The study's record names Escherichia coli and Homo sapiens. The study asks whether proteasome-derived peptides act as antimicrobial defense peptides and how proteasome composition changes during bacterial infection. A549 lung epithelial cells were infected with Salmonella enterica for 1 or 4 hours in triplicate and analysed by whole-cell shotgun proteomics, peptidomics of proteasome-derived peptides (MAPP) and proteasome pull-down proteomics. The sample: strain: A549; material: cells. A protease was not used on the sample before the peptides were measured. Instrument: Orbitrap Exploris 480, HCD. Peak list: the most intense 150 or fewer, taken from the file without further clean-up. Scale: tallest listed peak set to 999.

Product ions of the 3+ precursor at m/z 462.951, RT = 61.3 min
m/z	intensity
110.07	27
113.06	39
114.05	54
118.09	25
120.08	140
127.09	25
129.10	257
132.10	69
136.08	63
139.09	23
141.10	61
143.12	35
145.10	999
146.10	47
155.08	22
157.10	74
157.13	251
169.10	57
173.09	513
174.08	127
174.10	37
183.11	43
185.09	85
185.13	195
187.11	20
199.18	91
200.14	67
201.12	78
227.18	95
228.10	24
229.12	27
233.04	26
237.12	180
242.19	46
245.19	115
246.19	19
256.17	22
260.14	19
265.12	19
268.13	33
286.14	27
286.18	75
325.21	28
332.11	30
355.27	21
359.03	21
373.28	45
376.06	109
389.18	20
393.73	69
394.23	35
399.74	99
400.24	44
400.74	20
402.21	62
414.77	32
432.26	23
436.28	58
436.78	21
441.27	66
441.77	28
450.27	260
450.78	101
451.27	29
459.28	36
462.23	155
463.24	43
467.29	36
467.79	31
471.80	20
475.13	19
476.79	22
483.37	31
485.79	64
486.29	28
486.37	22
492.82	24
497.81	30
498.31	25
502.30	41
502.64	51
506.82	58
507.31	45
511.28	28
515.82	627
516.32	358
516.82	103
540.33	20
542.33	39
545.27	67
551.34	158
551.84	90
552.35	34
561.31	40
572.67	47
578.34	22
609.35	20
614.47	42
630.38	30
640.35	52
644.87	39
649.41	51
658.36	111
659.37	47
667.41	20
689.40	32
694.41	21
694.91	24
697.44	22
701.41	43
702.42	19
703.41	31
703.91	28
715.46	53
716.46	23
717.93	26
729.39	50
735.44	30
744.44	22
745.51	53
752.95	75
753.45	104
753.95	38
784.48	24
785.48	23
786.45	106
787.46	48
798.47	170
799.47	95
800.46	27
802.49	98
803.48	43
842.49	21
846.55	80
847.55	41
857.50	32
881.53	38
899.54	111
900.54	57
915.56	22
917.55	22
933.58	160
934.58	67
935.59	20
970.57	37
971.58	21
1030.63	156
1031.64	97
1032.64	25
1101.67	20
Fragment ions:
mz,ion
145.10,a2
515.82,y9^2
173.09,b2
516.32,y9^2 isotope
157.13,int(AL-CO)
185.13,int(AL)
933.58,y8
551.34,y10^2
1030.63,y9
245.19,y2
658.36,int(PSTMKI)
516.82,y9^2 2nd isotope
1031.64,y9 isotope
227.18,y2-H2O
551.84,y10^2 isotope
185.09,int(PS)
846.55,y7
286.18,b3
157.10,int(PS-CO)
132.10,y1
934.58,y8 isotope
545.27,int(PSTMK)
141.10,int(AP-CO)
506.82,y9-H2O^2
169.10,int(AP)
745.51,y6
659.37,int(PSTMKI) isotope
146.10,a2 isotope
242.19,int(KI)
507.31,y9-NH3^2
373.28,y3
847.55,y7 isotope
542.33,y10-H2O^2
174.10,b2 isotope
467.29,y8^2
552.35,y10^2 2nd isotope
268.13,int(PST-H2O)
414.77,y7-H2O^2
467.79,y8^2 isotope
483.37,int(KIKI)
286.14,int(PST)
1032.64,y9 2nd isotope
915.56,y8-H2O
256.17,int(ALA)
486.37,y4
155.08,b2-H2O
355.27,y3-H2O
1101.67,y10
935.59,y8 2nd isotope
246.19,y2 isotope
260.14,int(MK)
First choice: TALAPSTMKIKII, almost certain, 99%
Modified residues: none; Formula: C63H115N15O17S; Precursor neutral mass: 1385.831 Da; Order not shown by the fragments: T1-A2, M8-K9